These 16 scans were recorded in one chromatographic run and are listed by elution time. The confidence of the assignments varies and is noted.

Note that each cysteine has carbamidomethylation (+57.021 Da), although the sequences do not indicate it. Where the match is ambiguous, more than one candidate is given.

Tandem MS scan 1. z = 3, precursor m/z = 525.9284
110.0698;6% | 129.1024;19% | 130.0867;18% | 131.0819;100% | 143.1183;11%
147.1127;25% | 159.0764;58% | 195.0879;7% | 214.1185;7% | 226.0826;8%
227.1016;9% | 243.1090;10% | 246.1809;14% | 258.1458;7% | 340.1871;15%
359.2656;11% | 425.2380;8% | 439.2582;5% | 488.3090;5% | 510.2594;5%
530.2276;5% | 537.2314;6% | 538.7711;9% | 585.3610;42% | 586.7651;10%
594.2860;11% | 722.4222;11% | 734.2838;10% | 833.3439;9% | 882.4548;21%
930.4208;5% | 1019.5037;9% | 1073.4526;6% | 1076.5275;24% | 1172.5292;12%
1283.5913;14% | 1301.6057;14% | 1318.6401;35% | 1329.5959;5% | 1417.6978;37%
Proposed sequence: SAVNQGHCHPELVK
Probability correct: 99%
Share of listed intensity explained: 83%; Bond coverage: 11 of 13; From protein: Ornithine aminotransferase (SMACR_02234, A0A8S8ZBE3); Peptide ends: one end was not made by the enzyme; Residues whose order the peaks leave open: S1-A2, N4-Q5
Ions assigned: 110.0698: imm H, 129.1024: y(1)-H2O, 130.0867: y(1)-NH3, 131.0819: a(2), 147.1127: y(1), 159.0764: b(2), 195.0879: GH internal, 214.1185: VN internal, 227.1016: PE internal, 243.1090: NQ internal, 246.1809: y(2), 258.1458: b(3), 340.1871: PEL internal, 359.2656: y(3), 439.2582: PELV internal, 488.3090: y(4), 510.2594: y(8)^2, 538.7711: y(9)^2, 585.3610: y(5), 594.2860: y(10)-NH3^2, 722.4222: y(6), 882.4548: y(7), 1019.5037: y(8), 1076.5275: y(9), 1301.6057: y(11)-NH3, 1318.6401: y(11), 1417.6978: y(12)

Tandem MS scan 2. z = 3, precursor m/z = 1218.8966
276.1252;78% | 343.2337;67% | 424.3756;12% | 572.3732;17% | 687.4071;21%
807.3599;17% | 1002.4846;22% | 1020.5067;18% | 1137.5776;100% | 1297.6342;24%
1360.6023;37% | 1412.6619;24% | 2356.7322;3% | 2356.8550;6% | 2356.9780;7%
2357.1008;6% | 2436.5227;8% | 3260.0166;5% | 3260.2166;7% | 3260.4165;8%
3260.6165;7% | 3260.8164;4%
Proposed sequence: FQQSTGASKPSAGSTTGSN(deam)TGSTTDTDAAHDDKTPVK
Probability correct: 55%
Ions assigned: 343.2337: y(3), 572.3732: y(5), 687.4071: y(6), 807.3599: b(8), 1297.6342: y(12), 1360.6023: y(28)^2, 1412.6619: y(13)

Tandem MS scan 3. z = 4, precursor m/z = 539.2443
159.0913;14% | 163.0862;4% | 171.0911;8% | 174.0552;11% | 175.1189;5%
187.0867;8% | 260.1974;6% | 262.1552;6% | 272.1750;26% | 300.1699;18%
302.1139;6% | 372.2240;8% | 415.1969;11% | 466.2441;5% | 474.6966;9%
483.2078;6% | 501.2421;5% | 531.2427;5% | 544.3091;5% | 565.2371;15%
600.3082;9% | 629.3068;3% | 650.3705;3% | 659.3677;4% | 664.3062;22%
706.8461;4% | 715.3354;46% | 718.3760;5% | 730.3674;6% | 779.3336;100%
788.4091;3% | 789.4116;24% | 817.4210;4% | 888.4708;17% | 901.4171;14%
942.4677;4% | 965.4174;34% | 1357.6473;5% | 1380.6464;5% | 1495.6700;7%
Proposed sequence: TKDDAEDSDEMKEAAEQLK with an M+1 precursor
Probability correct: 60%
Ions assigned: 260.1974: y(2), 531.2427: b(5), 659.3677: y(6), 788.4091: y(7), 789.4116: y(7)+i

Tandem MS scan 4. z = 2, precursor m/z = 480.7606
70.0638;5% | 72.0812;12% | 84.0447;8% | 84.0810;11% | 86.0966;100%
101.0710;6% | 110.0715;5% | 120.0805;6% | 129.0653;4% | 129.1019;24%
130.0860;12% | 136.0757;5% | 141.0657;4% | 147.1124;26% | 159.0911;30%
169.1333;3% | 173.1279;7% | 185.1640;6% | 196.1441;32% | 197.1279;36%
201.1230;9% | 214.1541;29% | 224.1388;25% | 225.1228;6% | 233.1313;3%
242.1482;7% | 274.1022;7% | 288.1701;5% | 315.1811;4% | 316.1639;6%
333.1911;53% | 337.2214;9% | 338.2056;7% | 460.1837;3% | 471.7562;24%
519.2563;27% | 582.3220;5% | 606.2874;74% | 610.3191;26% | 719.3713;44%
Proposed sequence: QLLSGEWK
Probability correct: 99%
Share of listed intensity explained: 82%; Bond coverage: 5 of 7; From protein: beta-galactosidase (SMACR_06980, A0A8S8ZLJ7); Peptide ends: one end was not made by the enzyme; Residues whose order the peaks leave open: Q1-L2, G5-E6
Ions assigned: 84.0447: imm E-H2O, 84.0810: imm K-NH3, 86.0966: imm L/I, 101.0710: a(1), 129.1019: y(1)-H2O, 130.0860: y(1)-NH3, 147.1124: y(1), 159.0911: imm W, 173.1279: LS-CO internal, 201.1230: LS internal, 214.1541: a(2), 224.1388: b(2)-H2O, 225.1228: b(2)-NH3, 242.1482: b(2), 274.1022: SGE internal, 315.1811: y(2)-H2O, 316.1639: y(2)-NH3, 333.1911: y(2), 337.2214: b(3)-H2O, 338.2056: b(3)-NH3, 460.1837: SGEW internal, 471.7562: precursor-H2O^2, 519.2563: y(4), 606.2874: y(5), 610.3191: b(6)-H2O, 719.3713: y(6)

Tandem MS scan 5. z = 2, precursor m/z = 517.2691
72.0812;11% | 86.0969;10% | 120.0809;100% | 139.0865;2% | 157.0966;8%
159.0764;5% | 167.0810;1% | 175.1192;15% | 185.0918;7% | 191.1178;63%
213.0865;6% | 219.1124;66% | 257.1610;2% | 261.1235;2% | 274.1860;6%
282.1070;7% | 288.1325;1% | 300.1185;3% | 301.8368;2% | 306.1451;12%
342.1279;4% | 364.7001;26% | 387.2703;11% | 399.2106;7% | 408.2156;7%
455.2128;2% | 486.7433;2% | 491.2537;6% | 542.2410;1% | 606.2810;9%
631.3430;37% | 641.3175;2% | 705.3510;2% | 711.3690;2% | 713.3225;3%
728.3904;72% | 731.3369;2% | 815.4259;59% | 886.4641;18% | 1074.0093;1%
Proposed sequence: FASPDELVR
Probability correct: 99%
Share of listed intensity explained: 94%; Bond coverage: 7 of 8; From protein: Glutaminase A (SMACR_02525, A0A8S8ZQD4); Peptide ends: one end was not made by the enzyme; Residues whose order the peaks leave open: D5-E6
Ions assigned: 72.0812: imm V, 86.0969: imm L/I, 120.0809: imm F, 157.0966: SP-CO internal, 159.0764: AS internal, 167.0810: SP-H2O internal, 175.1192: y(1), 185.0918: SP internal, 191.1178: a(2), 213.0865: PD internal, 219.1124: b(2), 257.1610: y(2)-NH3, 274.1860: y(2), 282.1070: SPD-H2O internal, 288.1325: b(3)-H2O, 300.1185: SPD internal, 306.1451: b(3), 342.1279: PDE internal, 364.7001: y(6)^2, 387.2703: y(3), 399.2106: y(7)-H2O^2, 408.2156: y(7)^2, 455.2128: PDEL internal, 631.3430: y(5), 711.3690: y(6)-NH3, 728.3904: y(6), 815.4259: y(7), 886.4641: y(8)

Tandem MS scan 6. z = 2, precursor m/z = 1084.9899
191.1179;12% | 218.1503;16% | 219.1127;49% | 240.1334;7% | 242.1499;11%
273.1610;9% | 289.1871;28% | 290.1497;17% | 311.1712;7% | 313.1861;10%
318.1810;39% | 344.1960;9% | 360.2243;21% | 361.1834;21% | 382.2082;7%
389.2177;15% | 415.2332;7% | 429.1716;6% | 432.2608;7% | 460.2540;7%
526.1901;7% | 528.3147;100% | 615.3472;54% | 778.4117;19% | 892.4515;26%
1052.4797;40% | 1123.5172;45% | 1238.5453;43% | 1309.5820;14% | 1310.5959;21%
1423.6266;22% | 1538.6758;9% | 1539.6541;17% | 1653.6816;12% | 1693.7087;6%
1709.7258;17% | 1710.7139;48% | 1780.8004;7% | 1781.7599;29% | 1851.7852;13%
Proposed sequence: FAVAAGNDNADACNYSPAAAAK
Probability correct: 99%
Share of listed intensity explained: 76%; Bond coverage: 16 of 21; From protein: Uncharacterized protein (SMACR_01351, A0A8S8ZR45); Peptide ends: one end was not made by the enzyme; Residues whose order the peaks leave open: F1-A2, G6-D8, P17-A18, A21-K22
Ions assigned: 191.1179: a(2), 218.1503: y(2), 219.1127: b(2), 240.1334: PAA internal, 242.1499: AVA internal, 289.1871: y(3), 311.1712: PAAA internal, 313.1861: AVAA internal, 318.1810: b(3), 360.2243: y(4), 382.2082: PAAAA internal, 389.2177: b(4), 432.2608: a(5), 460.2540: b(5), 528.3147: y(6), 615.3472: y(7), 778.4117: y(8), 892.4515: y(9), 1052.4797: y(10), 1123.5172: y(11), 1238.5453: y(12), 1309.5820: y(13), 1310.5959: y(13)+i, 1423.6266: y(14), 1709.7258: y(17), 1851.7852: y(19)

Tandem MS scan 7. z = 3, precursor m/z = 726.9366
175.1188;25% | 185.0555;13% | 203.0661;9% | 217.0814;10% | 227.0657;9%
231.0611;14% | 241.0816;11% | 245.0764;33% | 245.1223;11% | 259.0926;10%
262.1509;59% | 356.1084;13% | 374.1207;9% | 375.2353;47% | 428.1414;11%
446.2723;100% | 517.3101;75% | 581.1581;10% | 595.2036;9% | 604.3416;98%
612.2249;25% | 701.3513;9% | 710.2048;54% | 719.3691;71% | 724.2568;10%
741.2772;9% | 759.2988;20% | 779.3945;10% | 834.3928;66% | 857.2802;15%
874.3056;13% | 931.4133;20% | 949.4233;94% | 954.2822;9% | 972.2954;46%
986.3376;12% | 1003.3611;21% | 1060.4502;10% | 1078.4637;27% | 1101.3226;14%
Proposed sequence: S(ph)PSDNEFDEEDDDSAAISR
Probability correct: 85%
Other contenders: SPS(ph)DNEFDEEDDDSAAISR (prob. 15%)
Share of listed intensity explained: 91%; Bond coverage: 13 of 18; From protein: Dynactin subunit (SMACR_01640, A0A8S9A536); Residues whose order the peaks leave open: S1-N5, F7-D8
Ions assigned, assuming the first: 175.1188: y(1), 185.0555: SD-H2O internal, 203.0661: SD internal, 217.0814: DE-CO internal, 227.0657: DE-H2O internal, 231.0611: DD internal, 241.0816: EE-H2O internal, 245.0764: DE internal, 245.1223: y(2)-NH3, 259.0926: EE internal, 262.1509: y(2), 356.1084: DEE-H2O internal, 374.1207: DEE internal, 375.2353: y(3), 446.2723: y(4), 517.3101: y(5), 581.1581: b(5), 604.3416: y(6), 612.2249: b(6)-H3PO4, 701.3513: y(7)-H2O, 710.2048: b(6), 719.3691: y(7), 759.2988: b(7)-H3PO4, 834.3928: y(8), 931.4133: y(9)-H2O, 949.4233: y(9), 954.2822: b(8)-H2O, 972.2954: b(8), 1003.3611: b(9)-H3PO4, 1060.4502: y(10)-H2O, 1078.4637: y(10)

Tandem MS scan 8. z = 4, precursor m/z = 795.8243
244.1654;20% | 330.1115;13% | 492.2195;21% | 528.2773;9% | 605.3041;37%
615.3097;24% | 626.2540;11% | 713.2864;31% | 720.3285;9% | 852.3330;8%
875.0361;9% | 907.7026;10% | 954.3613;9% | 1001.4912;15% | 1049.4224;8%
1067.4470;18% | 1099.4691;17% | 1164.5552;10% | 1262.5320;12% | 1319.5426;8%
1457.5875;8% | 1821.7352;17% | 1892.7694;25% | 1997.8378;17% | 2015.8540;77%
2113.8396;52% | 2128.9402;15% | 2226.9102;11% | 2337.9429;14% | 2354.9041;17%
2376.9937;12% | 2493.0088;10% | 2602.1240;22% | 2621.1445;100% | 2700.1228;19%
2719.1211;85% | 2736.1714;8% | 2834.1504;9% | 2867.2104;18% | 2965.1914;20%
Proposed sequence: DTMDPGAHELPGSDNEDHYSDAISGSAS(ph)PK
Probability correct: 70%
Other contenders: DTMDPGAHELPGSDNEDHYSDAISGS(ph)ASPK (prob. 20%)
From protein: Uncharacterized protein (SMACR_00628, A0A8S8ZR78)
Ions assigned, assuming the first: 244.1654: y(2), 330.1115: b(3)-H2O, 492.2195: PGAHE internal, 528.2773: y(6)-H3PO4, 605.3041: PGAHEL internal, 615.3097: y(7)-H3PO4, 626.2540: y(6), 713.2864: y(7), 954.3613: b(9), 1001.4912: y(11)-H3PO4, 1049.4224: b(10)-H2O, 1067.4470: b(10), 1099.4691: y(11), 1164.5552: y(12)-H3PO4, 1262.5320: y(12), 2015.8540: y(20)-H3PO4, 2113.8396: y(20), 2128.9402: y(21)-H3PO4, 2226.9102: y(21), 2337.9429: y(22)-H2O, 2354.9041: b(22), 2493.0088: y(23), 2700.1228: y(26)-H2O

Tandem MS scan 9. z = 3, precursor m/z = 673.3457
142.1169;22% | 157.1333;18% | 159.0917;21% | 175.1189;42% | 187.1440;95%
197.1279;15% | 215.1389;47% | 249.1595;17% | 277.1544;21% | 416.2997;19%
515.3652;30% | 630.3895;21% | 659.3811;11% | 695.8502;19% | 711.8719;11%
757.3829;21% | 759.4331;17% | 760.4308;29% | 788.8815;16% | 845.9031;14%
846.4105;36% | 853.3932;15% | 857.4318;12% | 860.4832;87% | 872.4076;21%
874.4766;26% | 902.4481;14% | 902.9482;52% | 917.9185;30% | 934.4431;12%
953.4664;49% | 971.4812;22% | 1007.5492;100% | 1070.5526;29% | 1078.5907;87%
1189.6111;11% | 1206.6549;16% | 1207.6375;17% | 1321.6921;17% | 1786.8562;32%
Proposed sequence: ITIDGD(-h2o)TNQAFTEDVLKR
Probability correct: 40%
Other contenders: ITID(-h2o)GDTNQAFTEDVLKR (prob. 40%); ITIDGDT(-h2o)NQAFTEDVLKR (prob. 5%)
From protein: Transketolase (SMACR_04018, A0A8S8ZPE7)
Ions assigned, assuming the first: 175.1189: y(1), 187.1440: a(2), 197.1279: b(2)-H2O, 215.1389: b(2), 416.2997: y(3), 515.3652: y(4), 630.3895: y(5), 759.4331: y(6), 845.9031: y(15)^2, 860.4832: y(7), 902.4481: y(16)^2, 1007.5492: y(8), 1078.5907: y(9), 1189.6111: y(10)-NH3, 1206.6549: y(10), 1786.8562: y(16)-NH3

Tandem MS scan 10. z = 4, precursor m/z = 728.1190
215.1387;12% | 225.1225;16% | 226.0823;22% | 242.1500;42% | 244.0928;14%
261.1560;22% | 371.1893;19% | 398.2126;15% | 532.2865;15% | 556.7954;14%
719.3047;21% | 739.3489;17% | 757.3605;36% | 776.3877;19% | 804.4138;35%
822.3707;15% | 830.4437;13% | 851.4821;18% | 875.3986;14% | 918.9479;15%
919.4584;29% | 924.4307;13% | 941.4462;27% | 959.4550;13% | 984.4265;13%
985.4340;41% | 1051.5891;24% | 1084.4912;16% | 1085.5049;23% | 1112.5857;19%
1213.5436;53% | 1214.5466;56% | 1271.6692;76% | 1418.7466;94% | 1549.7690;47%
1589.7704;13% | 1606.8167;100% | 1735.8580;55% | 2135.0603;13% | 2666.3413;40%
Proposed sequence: ENPPHSLPSLTEGMFGYSLTRPVHNK with an M+1 precursor
Probability correct: 90%
Share of listed intensity explained: 53%; Bond coverage: 12 of 25; From protein: Glutamine synthetase (SMACR_05987, A0A8S8ZW67); Residues whose order the peaks leave open: E1-N2, P3-S9, G16-Y17, S18-L19, T20-V23, N25-K26
Ions assigned: 215.1387: LT internal, 226.0823: b(2)-H2O, 244.0928: b(2), 261.1560: y(2), 398.2126: y(3), 532.2865: PPHSL internal, 757.3605: b(7)-H2O, 851.4821: y(7), 918.9479: y(16)^2, 941.4462: b(9)-H2O, 959.4550: b(9), 1051.5891: y(9), 1271.6692: y(11), 1418.7466: y(12), 1549.7690: y(13), 1589.7704: y(14)-NH3, 1606.8167: y(14), 1735.8580: y(15)

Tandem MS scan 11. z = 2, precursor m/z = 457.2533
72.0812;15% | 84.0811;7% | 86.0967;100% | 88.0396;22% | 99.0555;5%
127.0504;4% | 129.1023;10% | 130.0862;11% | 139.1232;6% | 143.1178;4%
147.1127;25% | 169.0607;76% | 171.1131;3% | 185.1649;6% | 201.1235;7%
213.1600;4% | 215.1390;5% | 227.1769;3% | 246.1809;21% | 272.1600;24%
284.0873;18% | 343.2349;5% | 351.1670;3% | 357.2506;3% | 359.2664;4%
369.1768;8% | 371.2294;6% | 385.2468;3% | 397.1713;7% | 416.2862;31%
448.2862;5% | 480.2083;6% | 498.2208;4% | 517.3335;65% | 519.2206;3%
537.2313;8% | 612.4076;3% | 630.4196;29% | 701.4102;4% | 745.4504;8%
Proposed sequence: AN(-nh3)DLTGLVK
Probability correct: 75%
Ions assigned: 72.0812: imm V, 84.0811: imm K-NH3, 86.0967: imm L/I, 88.0396: imm D, 129.1023: y(1)-H2O, 130.0862: y(1)-NH3, 143.1178: GL-CO internal, 147.1127: y(1), 169.0607: b(2), 171.1131: GL internal, 185.1649: LV-CO internal, 213.1600: LV internal, 215.1390: LT internal, 246.1809: y(2), 272.1600: LTG internal, 284.0873: b(3), 359.2664: y(3), 369.1768: a(4), 371.2294: TGLV internal, 385.2468: LTGL internal, 397.1713: b(4), 416.2862: y(4), 480.2083: b(5)-H2O, 498.2208: b(5), 517.3335: y(5), 537.2313: b(6)-H2O, 612.4076: y(6)-H2O, 630.4196: y(6), 745.4504: y(7)

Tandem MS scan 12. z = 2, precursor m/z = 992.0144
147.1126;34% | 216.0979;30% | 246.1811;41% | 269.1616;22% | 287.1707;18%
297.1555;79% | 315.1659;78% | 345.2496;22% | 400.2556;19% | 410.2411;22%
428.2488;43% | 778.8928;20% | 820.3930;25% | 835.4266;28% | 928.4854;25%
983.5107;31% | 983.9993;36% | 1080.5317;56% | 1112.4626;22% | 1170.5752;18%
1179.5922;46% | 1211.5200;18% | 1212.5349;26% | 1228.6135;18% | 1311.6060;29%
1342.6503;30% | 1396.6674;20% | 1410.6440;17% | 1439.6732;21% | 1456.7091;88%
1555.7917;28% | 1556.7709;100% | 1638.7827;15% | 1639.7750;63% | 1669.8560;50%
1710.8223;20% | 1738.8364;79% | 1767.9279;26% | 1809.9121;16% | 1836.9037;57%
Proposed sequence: GASVIVNYVSSAGPANEVVK + a sodium ion in place of a proton (+21.982 Da) (site open)
Probability correct: 90%
From protein: Putative tetrahydroxynaphthalene reductase (teh, A7DWM4)
Ions assigned: 147.1126: y(1), 216.0979: b(3), 246.1811: y(2), 287.1707: a(4), 297.1555: b(4)-H2O, 315.1659: b(4), 345.2496: y(3), 400.2556: a(5), 410.2411: b(5)-H2O, 428.2488: b(5), 835.4266: y(8), 983.5107: precursor-NH3^2, 1080.5317: y(11), 1179.5922: y(12), 1342.6503: y(13), 1439.6732: y(14)-NH3, 1456.7091: y(14), 1555.7917: y(15), 1638.7827: b(17), 1767.9279: y(17), 1836.9037: b(19)

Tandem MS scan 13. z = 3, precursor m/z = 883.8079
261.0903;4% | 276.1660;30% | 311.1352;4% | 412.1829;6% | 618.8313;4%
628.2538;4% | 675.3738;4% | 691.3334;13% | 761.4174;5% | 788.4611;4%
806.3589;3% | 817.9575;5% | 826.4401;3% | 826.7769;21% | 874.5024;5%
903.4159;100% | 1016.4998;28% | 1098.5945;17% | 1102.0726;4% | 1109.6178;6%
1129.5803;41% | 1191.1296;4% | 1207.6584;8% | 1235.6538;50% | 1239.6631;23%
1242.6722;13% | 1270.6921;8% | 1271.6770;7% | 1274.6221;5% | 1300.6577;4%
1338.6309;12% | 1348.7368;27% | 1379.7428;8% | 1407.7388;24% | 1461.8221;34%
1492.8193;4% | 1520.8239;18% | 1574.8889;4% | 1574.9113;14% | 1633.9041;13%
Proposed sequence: ATPM(ox)STAIRP(ox)LVHILLPDQTADTR
Probability correct: 20%
Other contenders: ATP(ox)M(ox)STAIRPLVHILLPDQTADTR (prob. 15%)
Ions assigned, assuming the first: 276.1660: y(2), 628.2538: PDQTAD internal, 691.3334: y(6), 806.3589: y(7), 826.4401: y(22)^3, 903.4159: y(8), 1016.4998: y(9), 1129.5803: y(10), 1242.6722: y(11), 1270.6921: b(12), 1379.7428: y(12), 1407.7388: b(13), 1492.8193: a(14), 1520.8239: b(14), 1633.9041: b(15)

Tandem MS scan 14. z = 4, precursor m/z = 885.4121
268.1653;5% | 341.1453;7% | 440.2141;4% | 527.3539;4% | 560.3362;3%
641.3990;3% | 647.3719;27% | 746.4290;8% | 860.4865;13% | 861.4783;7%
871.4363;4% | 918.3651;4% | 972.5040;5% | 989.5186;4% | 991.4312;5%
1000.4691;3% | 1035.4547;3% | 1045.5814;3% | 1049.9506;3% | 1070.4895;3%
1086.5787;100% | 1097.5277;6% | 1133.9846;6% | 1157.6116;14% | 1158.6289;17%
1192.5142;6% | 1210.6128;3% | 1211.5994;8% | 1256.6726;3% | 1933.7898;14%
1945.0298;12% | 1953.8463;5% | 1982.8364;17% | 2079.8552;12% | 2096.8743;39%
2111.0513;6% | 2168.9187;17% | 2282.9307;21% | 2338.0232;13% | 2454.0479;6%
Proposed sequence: DPGDQGQGGINWWGLNTVYWVAPENVSTAQLK and a calcium ion in place of two protons (+37.947 Da), position not fixed by the fragments
Probability correct: 40%
Ions assigned: 268.1653: VAP internal, 341.1453: PEN internal, 440.2141: PENV internal, 560.3362: y(5), 647.3719: y(6), 746.4290: y(7), 860.4865: y(8), 972.5040: y(9)-NH3, 989.5186: y(9), 1086.5787: y(10), 1157.6116: y(11), 1256.6726: y(12), 1933.7898: b(18), 2079.8552: b(19)-NH3, 2096.8743: b(19), 2282.9307: b(20)

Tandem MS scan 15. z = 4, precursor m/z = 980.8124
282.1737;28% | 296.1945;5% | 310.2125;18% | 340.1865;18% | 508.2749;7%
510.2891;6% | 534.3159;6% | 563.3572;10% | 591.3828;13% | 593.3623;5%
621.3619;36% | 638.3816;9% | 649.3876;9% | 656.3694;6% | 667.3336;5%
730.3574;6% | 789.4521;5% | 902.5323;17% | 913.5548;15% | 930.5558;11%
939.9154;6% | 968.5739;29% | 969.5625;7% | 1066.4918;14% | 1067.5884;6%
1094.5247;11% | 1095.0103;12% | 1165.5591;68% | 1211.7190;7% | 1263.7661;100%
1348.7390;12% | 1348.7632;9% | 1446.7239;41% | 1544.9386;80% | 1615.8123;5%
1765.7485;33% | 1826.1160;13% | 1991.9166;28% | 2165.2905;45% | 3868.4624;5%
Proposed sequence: KEAT(ph)PPPPPAVPALPIVPIEPALPAIPVVPEVALKPSK
Probability correct: 55%
Ions assigned: 296.1945: PVV internal, 310.2125: PIV internal, 340.1865: PIE internal, 508.2749: PIEPA internal, 510.2891: PEVAL internal, 563.3572: PALPAI internal, 591.3828: PALPIV internal, 621.3619: PIEPAL internal, 638.3816: PEVALK internal, 649.3876: PIVPIE internal, 667.3336: b(13)^2, 913.5548: y(18)^2, 968.5739: y(9), 969.5625: y(19)-NH3^2, 1066.4918: b(10), 1067.5884: b(11)-H3PO4, 1165.5591: b(11), 1263.7661: y(12), 1348.7632: b(14)-H3PO4, 1446.7239: b(14), 1544.9386: y(15), 1826.1160: y(18), 2165.2905: y(21)

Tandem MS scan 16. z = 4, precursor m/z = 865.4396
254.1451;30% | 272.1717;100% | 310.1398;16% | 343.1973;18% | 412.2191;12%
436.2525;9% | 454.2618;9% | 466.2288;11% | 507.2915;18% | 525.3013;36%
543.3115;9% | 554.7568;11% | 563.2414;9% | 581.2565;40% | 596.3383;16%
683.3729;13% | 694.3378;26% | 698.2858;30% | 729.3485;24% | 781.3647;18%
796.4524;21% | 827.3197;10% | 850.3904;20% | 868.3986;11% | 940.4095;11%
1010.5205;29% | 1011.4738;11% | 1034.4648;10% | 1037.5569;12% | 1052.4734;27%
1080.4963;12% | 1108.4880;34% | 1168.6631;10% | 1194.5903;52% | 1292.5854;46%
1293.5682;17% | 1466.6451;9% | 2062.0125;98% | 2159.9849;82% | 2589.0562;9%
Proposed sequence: ASIASIASIASTILPPDGVDLSSPSPALETTGS(ph)PR
Probability correct: 60%
Other contenders: ASIASIASIASTILPPDGVDLSSPSPALET(ph)TGSPR (prob. 20%); ASIASIASIASTILPPDGVDLSSPSPALETT(ph)GSPR (prob. 10%)
From protein: Gelsolin (SMACR_02222, A0A8S8ZRN0)
Ions assigned, assuming the first: 254.1451: b(3)-H2O, 272.1717: y(2), 310.1398: PPD internal, 343.1973: b(4), 412.2191: b(5)-H2O, 466.2288: PPDGV internal, 525.3013: b(6)-H2O, 543.3115: b(6), 554.7568: y(10)^2, 581.2565: PPDGVD internal, 596.3383: b(7)-H2O, 683.3729: b(8)-H2O, 698.2858: y(6), 729.3485: y(7)-H3PO4, 781.3647: y(15)-H2O^2, 796.4524: b(9)-H2O, 827.3197: y(7), 940.4095: y(8), 1010.5205: y(10)-H3PO4, 1080.4963: y(21)^2, 1108.4880: y(10), 1168.6631: b(13)-H2O, 1292.5854: y(12), 1466.6451: y(14), 2062.0125: y(21)-H3PO4, 2159.9849: y(21)

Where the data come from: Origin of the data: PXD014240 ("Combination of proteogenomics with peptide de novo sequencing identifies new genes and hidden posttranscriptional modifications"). The sample is from Sordaria macrospora. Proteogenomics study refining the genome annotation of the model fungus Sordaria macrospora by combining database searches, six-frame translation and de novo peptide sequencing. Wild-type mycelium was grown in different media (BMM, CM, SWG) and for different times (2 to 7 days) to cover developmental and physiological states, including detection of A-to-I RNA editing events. Sample details: strain: R19027 (wild type); genotype: wild type; genome: PRJNA391581; material: mycelium; time: 7 days; medium: BMM liquid medium; method: trypsin digestion, pH 8. Proteolysis was carried out with trypsin.